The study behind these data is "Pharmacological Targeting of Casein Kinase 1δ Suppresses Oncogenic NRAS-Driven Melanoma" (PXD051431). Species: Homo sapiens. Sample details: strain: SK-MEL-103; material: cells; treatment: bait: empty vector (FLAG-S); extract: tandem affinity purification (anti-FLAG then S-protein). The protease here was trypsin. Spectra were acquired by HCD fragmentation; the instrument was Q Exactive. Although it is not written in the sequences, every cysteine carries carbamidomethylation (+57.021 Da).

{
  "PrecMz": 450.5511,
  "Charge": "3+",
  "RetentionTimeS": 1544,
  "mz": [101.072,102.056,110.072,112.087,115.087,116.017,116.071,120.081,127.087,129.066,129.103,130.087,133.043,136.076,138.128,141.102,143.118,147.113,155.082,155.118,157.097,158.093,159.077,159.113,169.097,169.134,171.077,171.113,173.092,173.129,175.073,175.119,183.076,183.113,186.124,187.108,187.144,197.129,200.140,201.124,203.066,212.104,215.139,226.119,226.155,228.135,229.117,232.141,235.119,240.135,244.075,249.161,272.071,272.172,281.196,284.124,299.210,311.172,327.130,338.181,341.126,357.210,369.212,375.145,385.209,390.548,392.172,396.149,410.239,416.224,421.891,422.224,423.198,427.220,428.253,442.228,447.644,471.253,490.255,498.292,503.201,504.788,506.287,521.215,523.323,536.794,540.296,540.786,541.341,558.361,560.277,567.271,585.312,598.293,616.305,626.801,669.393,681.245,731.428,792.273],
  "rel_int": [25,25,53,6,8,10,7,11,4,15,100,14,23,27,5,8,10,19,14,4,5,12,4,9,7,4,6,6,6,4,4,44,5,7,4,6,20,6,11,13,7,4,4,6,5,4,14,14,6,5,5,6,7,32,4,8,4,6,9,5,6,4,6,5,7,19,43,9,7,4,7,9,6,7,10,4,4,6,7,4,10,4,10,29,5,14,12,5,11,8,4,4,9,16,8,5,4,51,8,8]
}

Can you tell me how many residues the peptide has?
Number of residues: 11.

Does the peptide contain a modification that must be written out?
No, none.

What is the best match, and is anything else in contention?
1. AKVELQCECGR (confidence 99%)

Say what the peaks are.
{"681.245": "y5", "175.119": "y1", "392.172": "y3", "521.215": "y4", "101.072": "imm Q", "102.056": "imm E", "133.043": "imm C(cam)", "232.141": "y2", "158.093": "y1-NH3", "541.341": "b5", "200.140": "b2", "503.201": "y4-H2O", "428.253": "b4", "396.149": "y6-H2O++", "141.102": "b3-H2O++", "792.273": "y6-NH3", "410.239": "b4-H2O", "183.113": "b2-NH3", "341.126": "y5++", "112.087": "imm R-NH3", "375.145": "y3-NH3", "523.323": "b5-H2O", "281.196": "b3-H2O", "669.393": "b6", "299.210": "b3"}

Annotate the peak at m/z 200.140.
m/z 200.140 is assigned as b2, that is, the first 2 residues (AK), charge 1+.

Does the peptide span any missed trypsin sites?
Cleavage was missed after K2, for a total of 1.